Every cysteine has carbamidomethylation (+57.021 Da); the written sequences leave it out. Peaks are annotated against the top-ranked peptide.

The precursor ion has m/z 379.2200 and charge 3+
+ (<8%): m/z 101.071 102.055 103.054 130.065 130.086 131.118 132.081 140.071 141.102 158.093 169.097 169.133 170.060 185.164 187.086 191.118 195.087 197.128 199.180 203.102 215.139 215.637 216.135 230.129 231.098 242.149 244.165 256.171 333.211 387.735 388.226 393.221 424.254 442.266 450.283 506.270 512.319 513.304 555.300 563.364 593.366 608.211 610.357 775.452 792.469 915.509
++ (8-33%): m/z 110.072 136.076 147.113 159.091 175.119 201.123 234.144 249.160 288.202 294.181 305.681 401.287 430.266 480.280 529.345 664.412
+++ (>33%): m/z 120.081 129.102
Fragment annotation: imm Q 101.071; imm E 102.055; imm F 120.081; y1-NH3 158.093; y1 175.119; a2 203.102; b2 231.098; y6-H2O++ 387.735; y6-NH3++ 388.226; y3 450.283; y4 563.364; y5 664.412; y6-NH3 775.452; y6 792.469
Peptide: TEIQTIFKR (very high)
Elemental formula: C51H86N14O15; Monoisotopic mass: 1134.6397 Da; Mass error: -1.4 ppm; Explained intensity: 32%; Cleavages seen: 6 of 8; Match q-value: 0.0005; From protein: ADP-ribosylation factor GTPase-activating protein 2 (Arfgap2, Q99K28); Residues: 8-16; Species: Mus musculus; Observed mass: 1134.638 Da

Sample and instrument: Source species: Mus musculus. Experimental condition: genotype: wild type; material: intestine; extract: integral membrane fraction (carbonate-extracted); time: adult. Protein cleavage by trypsin.